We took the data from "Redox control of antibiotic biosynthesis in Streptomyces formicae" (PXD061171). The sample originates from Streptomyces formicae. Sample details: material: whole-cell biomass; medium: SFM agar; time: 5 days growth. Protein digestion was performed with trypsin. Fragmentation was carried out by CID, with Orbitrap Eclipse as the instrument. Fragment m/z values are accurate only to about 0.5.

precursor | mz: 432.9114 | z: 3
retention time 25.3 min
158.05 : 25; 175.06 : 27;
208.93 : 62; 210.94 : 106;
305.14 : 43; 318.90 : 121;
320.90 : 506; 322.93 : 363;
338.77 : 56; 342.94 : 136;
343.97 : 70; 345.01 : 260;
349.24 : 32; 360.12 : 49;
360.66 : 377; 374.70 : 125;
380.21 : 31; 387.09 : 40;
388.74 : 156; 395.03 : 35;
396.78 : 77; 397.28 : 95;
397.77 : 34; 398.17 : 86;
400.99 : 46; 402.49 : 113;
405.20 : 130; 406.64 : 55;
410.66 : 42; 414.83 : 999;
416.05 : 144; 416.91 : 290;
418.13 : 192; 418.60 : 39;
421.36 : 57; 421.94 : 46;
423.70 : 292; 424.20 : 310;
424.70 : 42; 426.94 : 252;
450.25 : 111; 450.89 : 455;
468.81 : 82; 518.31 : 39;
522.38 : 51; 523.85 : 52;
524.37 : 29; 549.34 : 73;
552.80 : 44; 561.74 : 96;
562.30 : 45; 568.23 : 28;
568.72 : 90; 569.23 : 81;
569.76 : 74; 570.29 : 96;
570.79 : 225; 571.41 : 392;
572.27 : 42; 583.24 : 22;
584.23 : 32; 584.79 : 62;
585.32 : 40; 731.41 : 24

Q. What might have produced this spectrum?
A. [TMTpro]-RTGEVTSSR
Confidence: 0.99

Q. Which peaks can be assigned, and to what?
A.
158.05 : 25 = none; 175.06 : 27 = none;
208.93 : 62 = none; 210.94 : 106 = none;
305.14 : 43 = none; 318.90 : 121 = none;
320.90 : 506 = none; 322.93 : 363 = none;
338.77 : 56 = none; 342.94 : 136 = none;
343.97 : 70 = none; 345.01 : 260 = none;
349.24 : 32 = y3; 360.12 : 49 = none;
360.66 : 377 = none; 374.70 : 125 = b4^2+;
380.21 : 31 = none; 387.09 : 40 = none;
388.74 : 156 = none; 395.03 : 35 = none;
396.78 : 77 = none; 397.28 : 95 = none;
397.77 : 34 = none; 398.17 : 86 = none;
400.99 : 46 = none; 402.49 : 113 = none;
405.20 : 130 = none; 406.64 : 55 = none;
410.66 : 42 = none; 414.83 : 999 = none;
416.05 : 144 = none; 416.91 : 290 = none;
418.13 : 192 = none; 418.60 : 39 = none;
421.36 : 57 = none; 421.94 : 46 = none;
423.70 : 292 = none; 424.20 : 310 = b5^2+;
424.70 : 42 = none; 426.94 : 252 = precursor-18^3+;
450.25 : 111 = y4; 450.89 : 455 = none;
468.81 : 82 = none; 518.31 : 39 = b7^2+;
522.38 : 51 = none; 523.85 : 52 = none;
524.37 : 29 = none; 549.34 : 73 = y5;
552.80 : 44 = none; 561.74 : 96 = b8^2+;
562.30 : 45 = b2; 568.23 : 28 = none;
568.72 : 90 = none; 569.23 : 81 = none;
569.76 : 74 = none; 570.29 : 96 = none;
570.79 : 225 = none; 571.41 : 392 = none;
572.27 : 42 = none; 583.24 : 22 = none;
584.23 : 32 = none; 584.79 : 62 = none;
585.32 : 40 = none; 731.41 : 24 = none

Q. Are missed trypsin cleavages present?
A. 1 skipped, after R1.

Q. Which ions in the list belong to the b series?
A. b2, b4, b5, b7 and b8.